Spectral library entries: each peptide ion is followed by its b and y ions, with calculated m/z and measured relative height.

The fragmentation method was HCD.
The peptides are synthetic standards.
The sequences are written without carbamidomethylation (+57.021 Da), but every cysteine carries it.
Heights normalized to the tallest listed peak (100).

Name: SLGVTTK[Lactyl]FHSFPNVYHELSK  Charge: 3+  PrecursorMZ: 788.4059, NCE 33
```
1) 147.113 (17) (y_1)
2) 201.123 (78) (b_2)
3) 234.145 (14) (y_2)
4) 258.145 (100) (b_3)
5) 347.229 (13) (y_3)
6) 458.261 (6) (b_5)
7) 476.271 (14) (y_4)
8) 543.783 (9) (y_9++)
9) 613.330 (29) (y_5)
10) 729.362 (14) (y_12++)
11) 776.394 (29) (y_6)
12) 794.412 (6) (b_14++)
13) 802.896 (10) (y_13++)
14) 902.954 (11) (y_14++)
15) 944.473 (5) (b_16++)
16) 953.478 (15) (y_15++)
17) 989.505 (7) (y_8)
18) 1004.002 (35) (y_16++)
19) 1053.536 (7) (y_17++)
20) 1082.047 (59) (y_18++)
21) 1086.558 (65) (y_9)
22) 1233.626 (19) (y_10)
23) 1320.658 (35) (y_11)
24) 1457.717 (24) (y_12)
25) 1604.786 (11) (y_13)
```

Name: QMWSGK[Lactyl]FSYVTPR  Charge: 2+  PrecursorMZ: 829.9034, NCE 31
```
1) 175.119 (100) (y_1)
2) 260.106 (19) (b_2)
3) 272.172 (35) (y_2)
4) 373.219 (35) (y_3)
5) 446.186 (19) (b_3)
6) 472.288 (18) (y_4)
7) 533.218 (1) (b_4)
8) 590.239 (8) (b_5)
9) 635.351 (15) (y_5)
10) 694.321 (1) (b_11++)
11) 700.354 (13) (y_11++)
12) 722.383 (26) (y_6)
13) 869.452 (40) (y_7)
14) 1069.568 (3) (y_8)
15) 1126.589 (5) (y_9)
16) 1399.700 (1) (y_11)
```

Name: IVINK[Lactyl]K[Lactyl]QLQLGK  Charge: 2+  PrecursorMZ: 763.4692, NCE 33
```
1) 147.113 (46) (y_1)
2) 204.134 (44) (y_2)
3) 213.160 (100) (b_2)
4) 317.218 (42) (y_3)
5) 326.244 (9) (b_3)
6) 445.277 (28) (y_4)
7) 558.361 (26) (y_5)
8) 600.851 (12) (y_9++)
9) 640.403 (11) (b_5)
10) 686.420 (26) (y_6)
11) 886.536 (48) (y_7)
12) 1086.652 (25) (y_8)
13) 1200.695 (48) (y_9)
14) 1313.779 (39) (y_10)
```

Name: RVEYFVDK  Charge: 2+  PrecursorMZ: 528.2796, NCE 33
```
1) 147.113 (56) (y_1)
2) 256.177 (3) (b_2)
3) 262.140 (66) (y_2)
4) 361.208 (11) (y_3)
5) 385.219 (18) (b_3)
6) 508.277 (5) (y_4)
7) 548.283 (48) (b_4)
8) 671.340 (3) (y_5)
9) 695.351 (100) (b_5)
10) 794.420 (60) (b_6)
11) 909.446 (83) (b_7)
```

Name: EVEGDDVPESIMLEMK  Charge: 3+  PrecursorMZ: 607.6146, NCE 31
```
1) 147.113 (57) (y_1)
2) 229.118 (62) (b_2)
3) 278.153 (70) (y_2)
4) 358.161 (17) (b_3)
5) 407.196 (43) (y_3)
6) 415.182 (17) (b_4)
7) 426.222 (12) (y_7++)
8) 520.280 (37) (y_4)
9) 530.209 (6) (b_5)
10) 539.270 (97) (y_9++)
11) 645.236 (56) (b_6)
12) 651.320 (100) (y_5)
13) 732.341 (4) (y_13++)
14) 744.305 (34) (b_7)
15) 764.404 (24) (y_6)
16) 851.437 (85) (y_7)
17) 980.479 (52) (y_8)
18) 1077.532 (93) (y_9)
19) 1170.516 (1) (b_11)
```

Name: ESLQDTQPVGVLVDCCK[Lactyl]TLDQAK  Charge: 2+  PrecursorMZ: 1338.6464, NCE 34
```
1) 147.113 (22) (y_1)
2) 217.082 (35) (b_2)
3) 218.150 (28) (y_2)
4) 330.166 (40) (b_3)
5) 346.208 (47) (y_3)
6) 458.225 (73) (b_4)
7) 461.235 (71) (y_4)
8) 573.251 (32) (b_5)
9) 574.320 (57) (y_5)
10) 674.299 (24) (b_6)
11) 675.367 (100) (y_6)
12) 802.358 (31) (b_7)
13) 875.483 (37) (y_7)
14) 1310.572 (55) (y_10)
```

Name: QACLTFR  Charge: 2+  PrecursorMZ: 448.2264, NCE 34
```
1) 175.119 (100) (y_1)
2) 200.103 (14) (b_2)
3) 322.187 (32) (y_2)
4) 348.679 (3) (y_5++)
5) 423.235 (92) (y_3)
6) 536.319 (63) (y_4)
7) 696.350 (79) (y_5)
8) 767.387 (30) (y_6)
```

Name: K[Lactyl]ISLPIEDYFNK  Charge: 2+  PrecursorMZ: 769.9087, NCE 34
```
1) 147.113 (17) (y_1)
2) 261.156 (16) (y_2)
3) 314.207 (45) (b_2)
4) 401.239 (69) (b_3)
5) 408.224 (18) (y_3)
6) 571.287 (26) (y_4)
7) 611.376 (5) (b_5)
8) 686.314 (18) (y_5)
9) 815.357 (17) (y_6)
10) 1025.494 (100) (y_8)
11) 1138.578 (11) (y_9)
12) 1225.610 (54) (y_10)
13) 1338.694 (9) (y_11)
```

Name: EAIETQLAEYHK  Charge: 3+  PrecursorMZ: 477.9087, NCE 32
```
1) 147.113 (100) (y_1)
2) 201.087 (5) (b_2)
3) 224.121 (1) (y_3++)
4) 284.172 (5) (y_2)
5) 314.171 (1) (b_3)
6) 324.161 (1) (y_5++)
7) 444.732 (1) (y_7++)
8) 447.235 (4) (y_3)
9) 495.256 (5) (y_8++)
10) 559.777 (2) (y_9++)
11) 576.278 (5) (y_4)
12) 647.315 (10) (y_5)
13) 760.399 (10) (y_6)
14) 888.457 (7) (y_7)
15) 989.505 (3) (y_8)
16) 1118.548 (1) (y_9)
```

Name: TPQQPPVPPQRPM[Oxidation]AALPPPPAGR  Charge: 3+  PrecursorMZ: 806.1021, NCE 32
```
1) 175.119 (12) (y_1)
2) 199.108 (24) (b_2)
3) 232.140 (4) (y_2)
4) 297.672 (3) (y_6++)
5) 303.178 (2) (y_3)
6) 327.166 (17) (b_3)
7) 346.198 (2) (y_7++)
8) 455.225 (38) (b_4)
9) 497.283 (5) (y_5)
10) 547.295 (5) (y_11++)
11) 552.278 (4) (b_5)
12) 594.336 (2) (y_6)
13) 649.330 (3) (b_6)
14) 691.389 (5) (y_7)
15) 748.399 (7) (b_7)
16) 771.398 (2) (b_14++)
17) 804.473 (1) (y_8)
18) 834.954 (24) (y_16++)
19) 884.488 (1) (y_17++)
20) 933.014 (15) (y_18++)
21) 960.512 (4) (b_18++)
22) 981.541 (100) (y_19++)
23) 1045.570 (3) (y_20++)
24) 1109.599 (6) (y_21++)
```